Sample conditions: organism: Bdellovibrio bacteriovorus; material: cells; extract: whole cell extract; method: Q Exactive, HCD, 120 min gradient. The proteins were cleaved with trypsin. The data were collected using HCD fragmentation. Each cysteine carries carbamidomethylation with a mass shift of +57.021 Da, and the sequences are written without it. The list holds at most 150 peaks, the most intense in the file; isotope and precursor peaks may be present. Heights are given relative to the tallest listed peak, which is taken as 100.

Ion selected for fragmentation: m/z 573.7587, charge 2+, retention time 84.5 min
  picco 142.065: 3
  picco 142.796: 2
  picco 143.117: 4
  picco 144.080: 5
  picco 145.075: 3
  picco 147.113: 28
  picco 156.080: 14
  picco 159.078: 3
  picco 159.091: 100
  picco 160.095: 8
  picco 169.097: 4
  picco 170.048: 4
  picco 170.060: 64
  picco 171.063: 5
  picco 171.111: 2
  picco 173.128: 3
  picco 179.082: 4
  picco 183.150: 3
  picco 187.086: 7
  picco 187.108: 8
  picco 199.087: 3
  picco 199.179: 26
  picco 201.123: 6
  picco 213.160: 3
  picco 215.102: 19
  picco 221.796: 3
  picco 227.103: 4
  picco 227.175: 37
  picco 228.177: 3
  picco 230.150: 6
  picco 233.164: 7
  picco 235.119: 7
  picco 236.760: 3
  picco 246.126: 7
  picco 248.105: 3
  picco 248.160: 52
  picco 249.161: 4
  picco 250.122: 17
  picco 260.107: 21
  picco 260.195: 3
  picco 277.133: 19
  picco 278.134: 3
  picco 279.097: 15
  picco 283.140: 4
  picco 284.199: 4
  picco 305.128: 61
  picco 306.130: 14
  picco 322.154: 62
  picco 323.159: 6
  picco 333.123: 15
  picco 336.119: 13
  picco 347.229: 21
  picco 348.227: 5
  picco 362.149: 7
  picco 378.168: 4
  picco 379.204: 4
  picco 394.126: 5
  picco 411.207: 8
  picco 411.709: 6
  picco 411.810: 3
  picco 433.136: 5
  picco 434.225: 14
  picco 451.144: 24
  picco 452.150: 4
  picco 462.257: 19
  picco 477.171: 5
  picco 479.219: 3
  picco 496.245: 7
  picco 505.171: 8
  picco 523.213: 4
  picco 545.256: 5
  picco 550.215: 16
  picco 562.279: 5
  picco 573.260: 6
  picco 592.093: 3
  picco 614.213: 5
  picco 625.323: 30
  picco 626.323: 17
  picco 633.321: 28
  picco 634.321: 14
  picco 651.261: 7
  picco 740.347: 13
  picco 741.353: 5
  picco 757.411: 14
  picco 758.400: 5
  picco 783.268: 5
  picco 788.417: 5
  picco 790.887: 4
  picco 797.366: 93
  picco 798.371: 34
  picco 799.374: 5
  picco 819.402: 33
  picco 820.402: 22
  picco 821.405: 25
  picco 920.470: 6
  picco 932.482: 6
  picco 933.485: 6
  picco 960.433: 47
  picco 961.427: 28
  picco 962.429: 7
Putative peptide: WYGDYDVTK
Chance of being right: 99%
Precursor mass error: -0.1 ppm; Matched intensity: 44%; Observed mass: 1145.503 Da; Residues whose order the peaks leave open: none
Peaks accounted for:
immonium W 159.091
y7 797.366
a2 322.154
y2 248.160
y8 960.433
y7 iso1 798.371
y5 625.323
y1 147.113
GDYD internal 451.144
y3 347.229
y4 462.257
y5 iso1 626.323
YGD internal 336.119
y6 740.347
immonium W iso1 160.095
a2 iso1 323.159
y2-H2O 230.150
y6 iso1 741.353
y7 iso2 799.374
DYD internal 394.126
y2 iso1 249.161
YDV internal 378.168
GDYD internal iso1 452.150